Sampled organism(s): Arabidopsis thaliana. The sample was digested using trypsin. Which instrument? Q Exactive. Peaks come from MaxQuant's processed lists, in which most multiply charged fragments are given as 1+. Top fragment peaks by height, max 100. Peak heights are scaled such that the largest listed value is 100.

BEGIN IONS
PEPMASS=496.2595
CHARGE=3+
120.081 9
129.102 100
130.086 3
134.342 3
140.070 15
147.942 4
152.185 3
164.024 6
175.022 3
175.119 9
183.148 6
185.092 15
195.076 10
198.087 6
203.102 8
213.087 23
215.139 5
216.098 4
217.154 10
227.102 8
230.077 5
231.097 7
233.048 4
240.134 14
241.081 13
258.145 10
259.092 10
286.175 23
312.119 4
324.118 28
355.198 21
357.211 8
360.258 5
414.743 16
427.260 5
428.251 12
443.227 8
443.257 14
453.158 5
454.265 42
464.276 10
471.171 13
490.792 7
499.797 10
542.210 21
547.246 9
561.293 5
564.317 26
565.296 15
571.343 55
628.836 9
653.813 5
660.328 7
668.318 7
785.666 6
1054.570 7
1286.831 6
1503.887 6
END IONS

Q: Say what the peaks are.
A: 203.10 is a2 | 213.09 is b2-H2O | 217.15 is y2 | 231.10 is b2 | 286.18 is y5++ | 355.20 is KEP internal | 357.21 is VKE internal | 414.74 is y7++ | 428.25 is EAVK internal | 454.27 is VKEP internal | 464.28 is y8++ | 471.17 is b4-H2O | 490.79 is y9-H2O++ | 499.80 is y9++ | 542.21 is b5-H2O | 564.32 is y10++ | 571.34 is y5 | 628.84 is y11++

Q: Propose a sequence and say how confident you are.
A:
- ETEEAVKEPEKVV	secure

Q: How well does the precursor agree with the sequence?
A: Taking 496.2594 as the calculated m/z, the error equals +0.3 ppm.

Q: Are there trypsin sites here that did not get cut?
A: The peptide has 2, after K7 and K11.

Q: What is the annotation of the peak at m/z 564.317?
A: The ion y10++ gives the peak at m/z 564.317; it corresponds to the last 10 residues (EAVKEPEKVV), charge 2+.

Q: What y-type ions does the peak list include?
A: y2, y5, y7, y8, y9, y10 and y11.